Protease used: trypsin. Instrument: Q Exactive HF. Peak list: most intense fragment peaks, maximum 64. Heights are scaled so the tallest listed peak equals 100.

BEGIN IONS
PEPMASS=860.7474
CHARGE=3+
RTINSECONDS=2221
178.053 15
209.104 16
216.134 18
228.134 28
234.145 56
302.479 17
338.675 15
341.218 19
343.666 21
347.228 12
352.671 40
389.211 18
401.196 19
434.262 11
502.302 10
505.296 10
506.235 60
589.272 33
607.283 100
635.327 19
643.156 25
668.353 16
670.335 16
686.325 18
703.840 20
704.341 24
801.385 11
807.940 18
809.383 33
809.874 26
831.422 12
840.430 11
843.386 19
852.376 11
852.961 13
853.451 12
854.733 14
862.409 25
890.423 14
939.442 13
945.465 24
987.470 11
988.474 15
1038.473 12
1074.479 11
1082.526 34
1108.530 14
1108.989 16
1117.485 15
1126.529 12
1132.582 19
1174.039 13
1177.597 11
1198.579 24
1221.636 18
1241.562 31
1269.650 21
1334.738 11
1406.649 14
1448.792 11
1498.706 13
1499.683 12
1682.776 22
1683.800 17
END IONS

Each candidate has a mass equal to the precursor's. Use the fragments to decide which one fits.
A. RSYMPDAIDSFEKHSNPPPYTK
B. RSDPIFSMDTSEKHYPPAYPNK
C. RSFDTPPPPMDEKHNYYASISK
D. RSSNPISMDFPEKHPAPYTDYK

C
Matches among the b and y ions: 0 for A, 0 for B, 24 for C and 1 for D.

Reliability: firm, 99%
Labelled peaks: y2 234.15; y3 347.23; y4 434.26; y5 505.30; y6 668.35; y7 831.42; y8 945.47; y9 1082.53; y11²⁺ 670.34; y14 1682.78; y15²⁺ 890.42; y17²⁺ 987.47; b4 506.24; b5 607.28; b6 704.34; b6²⁺ 352.67; b7 801.39; b7²⁺ 401.20; b10 1126.53; b11 1241.56; b13 1498.71; b17²⁺ 1038.47; b19²⁺ 1117.49; b20²⁺ 1174.04; y2-H2O 216.13; b5-H2O 589.27; b6-H2O 686.33; b6-H2O²⁺ 343.67; b10-H2O 1108.53; b14-H2O²⁺ 809.38; b14-NH3²⁺ 809.87; b19-NH3²⁺ 1108.99; p-H2O³⁺ 854.73